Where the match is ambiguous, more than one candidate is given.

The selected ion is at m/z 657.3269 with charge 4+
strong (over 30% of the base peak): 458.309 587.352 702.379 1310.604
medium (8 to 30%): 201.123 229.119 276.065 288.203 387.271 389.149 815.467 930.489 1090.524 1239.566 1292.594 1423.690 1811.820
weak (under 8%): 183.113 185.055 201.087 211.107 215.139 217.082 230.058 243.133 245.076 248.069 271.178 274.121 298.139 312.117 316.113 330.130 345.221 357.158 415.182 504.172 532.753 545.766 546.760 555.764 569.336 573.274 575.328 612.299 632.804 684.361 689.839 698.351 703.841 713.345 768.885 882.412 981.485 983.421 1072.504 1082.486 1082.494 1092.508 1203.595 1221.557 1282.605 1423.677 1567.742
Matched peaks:
* 288.203 = y2
* 387.271 = y3
* 458.309 = y4
* 587.352 = y5
* 702.379 = y6
* 815.467 = y7
* 930.489 = y8
* 1090.524 = y9
* 545.766 = y9 2+
* 1203.595 = y10
* 229.119 = b2
* 882.412 = b7
* 981.485 = b8
* 555.764 = b9 2+
* 1239.566 = b10
* 1310.604 = b11
* 1423.690 = b12
* 768.885 = b13 2+
* 1811.820 = b15
* 271.178 = y2-NH3
* 569.336 = y5-H2O
* 684.361 = y6-H2O
* 1072.504 = y9-H2O
* 211.107 = b2-H2O
* 575.328 = b5-H2O
* 1092.508 = b9-H2O
* 546.760 = b9-H2O 2+
* 1221.557 = b10-H2O
* 1292.594 = b11-H2O
* 703.841 = b12-NH3 2+
* 201.123 = a2
* 1282.605 = a11
* 201.087 = internal-EA
* 217.082 = internal-DE-CO
* 245.076 = internal-DE
* 248.069 = internal-C(+57.02)D-CO
* 274.121 = internal-LC(+57.02)
* 276.065 = internal-C(+57.02)D
* 312.117 = internal-EEA-H2O
* 316.113 = internal-DEA
* 330.130 = internal-EEA
* 389.149 = internal-EC(+57.02)V
* 415.182 = internal-DEAV
Top candidate: EVVKHEC(+57.02)VEEAILC(+57.02)DIDEAVIR
Assignment confidence: 99%
Modifications: carbamidomethylation on C7 and carbamidomethylation on C14
Chemical formula: C111H184N30O39S2
Calculated monoisotopic mass: 2625.2778 Da
Precursor error: +0.2 ppm
Bonds covered: 15 of 21
Organism: Verticillium dahliae
Observed mass: 2625.278 Da

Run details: This one is from Verticillium dahliae JR2. Sample details: strain: JR2; material: mycelium; medium: simulated xylem medium; time: 2 days; extract: GFP pull-down eluate. The peptides result from digestion with trypsin. Tandem mass spectra were obtained on Q Exactive HF. Where isotope peaks gave a fragment's charge, it was converted to its singly charged m/z.